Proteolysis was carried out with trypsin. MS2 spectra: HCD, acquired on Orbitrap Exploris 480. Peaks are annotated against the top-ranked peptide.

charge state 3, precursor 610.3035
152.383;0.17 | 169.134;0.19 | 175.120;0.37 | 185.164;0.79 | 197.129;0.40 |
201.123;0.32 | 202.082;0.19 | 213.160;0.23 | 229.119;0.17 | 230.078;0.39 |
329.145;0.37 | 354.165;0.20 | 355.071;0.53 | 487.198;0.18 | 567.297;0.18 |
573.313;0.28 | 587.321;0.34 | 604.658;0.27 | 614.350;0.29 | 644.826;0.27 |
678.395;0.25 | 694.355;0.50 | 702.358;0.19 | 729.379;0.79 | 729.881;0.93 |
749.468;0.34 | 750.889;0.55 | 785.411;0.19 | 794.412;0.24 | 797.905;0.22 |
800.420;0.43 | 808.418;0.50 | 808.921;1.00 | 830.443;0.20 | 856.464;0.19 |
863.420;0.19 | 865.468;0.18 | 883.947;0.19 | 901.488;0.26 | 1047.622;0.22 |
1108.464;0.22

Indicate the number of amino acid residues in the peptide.
16 residues long.

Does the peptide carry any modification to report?
No, none.

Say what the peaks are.
175.120 (y1), 573.313 (y5), 702.358 (y6), 830.443 (y7), 901.488 (y8), 694.355 (y12++), 750.889 (y13++), 800.420 (y14++), 230.078 (b2), 329.145 (b3), 202.082 (a2)

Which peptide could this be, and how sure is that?
1. NDVIEEDLAKEVQNGR (confidence 99%)

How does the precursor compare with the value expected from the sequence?
The computed m/z is 610.3060; the error is therefore -4.2 ppm.